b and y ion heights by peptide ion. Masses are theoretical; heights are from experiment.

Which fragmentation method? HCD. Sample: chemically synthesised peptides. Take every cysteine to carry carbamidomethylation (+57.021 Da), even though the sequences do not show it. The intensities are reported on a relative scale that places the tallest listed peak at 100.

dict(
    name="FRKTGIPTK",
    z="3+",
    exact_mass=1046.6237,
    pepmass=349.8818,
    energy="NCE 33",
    data=[(147.113,53.0,"y1"),(173.110,33.0,"y3^2+"),(248.160,94.0,"y2"),(267.163,3.0,"b4^2+"),(304.177,13.0,"b2"),(345.213,100.0,"y3"),(352.216,7.0,"b6^2+"),(432.272,24.0,"b3"),(515.319,10.0,"y5"),(533.319,7.0,"b4"),(590.341,52.0,"b5"),(703.425,19.0,"b6")]
)

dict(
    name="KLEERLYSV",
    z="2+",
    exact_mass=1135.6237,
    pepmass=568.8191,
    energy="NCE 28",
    data=[(118.086,4.0,"y1"),(205.118,16.0,"y2"),(242.186,9.0,"b2"),(368.182,2.0,"y3"),(371.229,6.0,"b3"),(385.232,2.0,"b6^2+"),(466.764,23.0,"b7^2+"),(500.271,2.0,"b4"),(510.280,24.0,"b8^2+"),(637.367,9.0,"y5"),(656.373,3.0,"b5"),(766.409,22.0,"y6"),(769.457,5.0,"b6"),(895.452,100.0,"y7"),(932.520,12.0,"b7"),(1008.536,92.0,"y8"),(1019.552,5.0,"b8")]
)

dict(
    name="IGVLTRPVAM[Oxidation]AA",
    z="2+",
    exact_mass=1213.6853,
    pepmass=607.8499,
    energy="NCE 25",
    data=[(161.092,26.7,"y2"),(171.113,20.0,"b2"),(270.181,60.0,"b3"),(308.127,20.0,"y3"),(379.165,20.0,"y4"),(383.265,13.3,"b4"),(454.290,13.3,"b9^2+"),(522.797,13.3,"y10^2+"),(527.807,100.0,"b10^2+"),(551.308,6.7,"y11^2+"),(563.326,60.0,"b11^2+"),(575.286,33.3,"y6"),(640.414,40.0,"b6"),(731.387,20.0,"y7"),(832.435,60.0,"y8"),(836.535,20.0,"b8"),(907.572,20.0,"b9"),(945.519,60.0,"y9"),(1044.587,6.7,"y10"),(1054.608,20.0,"b10"),(1101.609,20.0,"y11")]
)

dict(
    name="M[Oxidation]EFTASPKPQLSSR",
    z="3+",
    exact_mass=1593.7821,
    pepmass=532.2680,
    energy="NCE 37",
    data=[(175.119,9.0,"y1"),(262.151,2.0,"y2"),(277.085,13.0,"b2"),(344.193,17.0,"y6^2+"),(349.183,6.0,"y3"),(408.240,7.0,"y7^2+"),(424.154,8.0,"b3"),(456.767,11.0,"y8^2+"),(462.267,10.0,"y4"),(500.283,14.0,"y9^2+"),(525.201,1.0,"b4"),(535.801,5.0,"y10^2+"),(586.325,11.0,"y11^2+"),(590.326,9.0,"y5"),(659.859,9.0,"y12^2+"),(687.378,100.0,"y6"),(724.381,2.0,"y13^2+"),(815.473,8.0,"y7"),(912.526,24.0,"y8"),(999.558,7.0,"y9"),(1070.595,5.0,"y10"),(1171.643,1.0,"y11")]
)

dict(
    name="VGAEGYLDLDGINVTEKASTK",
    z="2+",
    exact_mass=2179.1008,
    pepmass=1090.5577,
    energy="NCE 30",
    data=[(157.097,11.0,"b2"),(228.134,12.0,"b3"),(335.193,37.0,"y3"),(357.177,24.0,"b4"),(406.230,34.0,"y4"),(414.198,16.0,"b5"),(534.325,39.0,"y5"),(577.262,37.0,"b6"),(663.367,25.0,"y6"),(690.346,28.0,"b7"),(764.415,52.0,"y7"),(805.373,48.0,"b8"),(863.483,9.0,"y8"),(912.473,43.0,"y17^2+"),(918.457,19.0,"b9"),(976.994,27.0,"y18^2+"),(977.526,91.0,"y9"),(1012.513,23.0,"y19^2+"),(1033.484,48.0,"b10"),(1041.023,25.0,"y20^2+"),(1147.632,100.0,"y11"),(1203.589,10.0,"b12"),(1262.659,75.0,"y12"),(1375.743,66.0,"y13"),(1490.770,100.0,"y14"),(1603.854,43.0,"y15"),(1823.938,22.0,"y17")]
)

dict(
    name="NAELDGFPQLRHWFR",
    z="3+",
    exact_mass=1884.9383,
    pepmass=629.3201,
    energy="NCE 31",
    data=[(175.119,9.0,"y1"),(186.087,39.0,"b2"),(315.130,30.0,"b3"),(428.214,1.0,"b4"),(570.315,29.0,"y8^2+"),(643.849,6.0,"y9^2+"),(645.326,4.0,"y4"),(672.360,100.0,"y10^2+"),(729.873,77.0,"y11^2+"),(786.415,90.0,"y12^2+"),(850.936,83.0,"y13^2+"),(886.455,8.0,"y14^2+")]
)

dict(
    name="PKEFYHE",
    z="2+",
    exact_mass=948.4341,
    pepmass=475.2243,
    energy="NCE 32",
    data=[(148.060,6.0,"y1"),(226.155,27.0,"b2"),(285.119,100.0,"y2"),(355.198,12.0,"b3"),(401.698,20.0,"b6^2+"),(426.698,17.0,"y6^2+"),(448.183,33.0,"y3"),(502.266,2.0,"b4"),(595.251,23.0,"y4"),(665.329,5.0,"b5"),(724.294,58.0,"y5"),(802.388,4.0,"b6"),(852.389,63.0,"y6")]
)

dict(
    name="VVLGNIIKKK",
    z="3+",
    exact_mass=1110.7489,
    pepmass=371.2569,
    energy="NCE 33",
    data=[(147.113,25.3,"y1"),(199.144,29.9,"b2"),(275.208,48.3,"y2"),(315.239,3.4,"y5^2+"),(372.261,12.6,"y6^2+"),(400.771,40.2,"y7^2+"),(403.303,46.0,"y3"),(457.313,44.8,"y8^2+"),(483.329,2.3,"b9^2+"),(506.848,4.6,"y9^2+"),(516.387,57.5,"y4"),(629.471,25.3,"y5"),(743.514,20.7,"y6"),(800.535,100.0,"y7"),(913.619,13.8,"y8")]
)

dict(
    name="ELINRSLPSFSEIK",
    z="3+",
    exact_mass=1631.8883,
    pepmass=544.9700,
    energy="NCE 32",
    data=[(147.113,15.0,"y1"),(243.134,10.0,"b2"),(260.197,25.0,"y2"),(357.201,5.0,"b6^2+"),(389.239,3.0,"y3"),(404.216,64.0,"y7^2+"),(476.271,15.0,"y4"),(582.325,4.0,"y10^2+"),(623.340,19.0,"y5"),(626.362,3.0,"b5"),(639.346,23.0,"y11^2+"),(695.888,53.0,"y12^2+"),(710.372,41.0,"y6"),(713.394,18.0,"b6"),(752.430,5.0,"y13^2+"),(807.425,100.0,"y7"),(826.478,18.0,"b7"),(920.509,1.0,"y8"),(1244.663,2.0,"b11")]
)

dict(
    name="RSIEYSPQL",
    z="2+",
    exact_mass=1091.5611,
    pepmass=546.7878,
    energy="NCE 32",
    data=[(132.102,6.0,"y1"),(260.160,3.0,"y2"),(357.213,21.0,"y3"),(417.211,1.0,"b7^2+"),(444.245,3.0,"y4"),(486.267,18.0,"b4"),(649.330,22.0,"b5"),(736.351,100.0,"y6"),(961.474,17.0,"b8")]
)

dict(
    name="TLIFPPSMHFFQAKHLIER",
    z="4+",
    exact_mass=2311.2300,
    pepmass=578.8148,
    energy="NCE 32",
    data=[(175.119,9.2,"y1"),(215.139,56.1,"b2"),(304.162,2.0,"y2"),(328.223,11.2,"b3"),(334.198,12.2,"y5^2+"),(398.245,4.1,"y6^2+"),(417.246,6.1,"y3"),(530.330,9.2,"y4"),(549.290,1.0,"b14^3+"),(571.327,4.1,"y9^2+"),(580.972,24.5,"y14^3+"),(586.302,3.1,"b10^2+"),(613.323,100.0,"y15^3+"),(644.862,5.1,"y10^2+"),(662.345,5.1,"y16^3+"),(667.389,19.4,"y5"),(713.391,10.2,"y11^2+"),(778.911,2.0,"y12^2+"),(795.484,5.1,"y6"),(822.427,9.2,"y13^2+"),(823.432,6.1,"b14^2+"),(866.521,5.1,"y7"),(870.954,49.0,"y14^2+"),(919.480,31.6,"y15^2+"),(994.579,4.1,"y8"),(1141.648,5.1,"y9"),(1171.597,1.0,"b10"),(1288.716,3.1,"y10")]
)

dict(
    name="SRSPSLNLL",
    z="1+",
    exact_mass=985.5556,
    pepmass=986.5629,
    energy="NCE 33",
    data=[(244.140,54.0,"b2"),(331.172,100.0,"b3"),(515.257,11.0,"b5"),(628.341,12.0,"b6"),(656.398,53.0,"y6"),(742.384,37.0,"b7"),(743.430,30.0,"y7"),(855.468,43.0,"b8")]
)

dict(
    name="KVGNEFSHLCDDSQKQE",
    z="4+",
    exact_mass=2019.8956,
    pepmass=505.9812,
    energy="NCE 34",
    data=[(148.060,100.0,"y1"),(228.171,17.1,"b2"),(276.119,14.3,"y2"),(285.192,5.7,"b3"),(310.156,5.7,"y5^2+"),(338.179,14.3,"b9^3+"),(399.235,17.1,"b4"),(404.214,42.9,"y3"),(450.222,34.3,"b8^2+"),(506.764,25.7,"b9^2+"),(528.278,42.9,"b5"),(532.273,17.1,"y4"),(586.779,25.7,"b10^2+"),(619.305,20.0,"y5"),(644.293,48.6,"b11^2+"),(675.346,8.6,"b6"),(701.806,51.4,"b12^2+"),(745.322,25.7,"b13^2+"),(762.378,11.4,"b7"),(873.399,2.9,"b15^2+"),(899.437,14.3,"b8"),(1012.521,11.4,"b9")]
)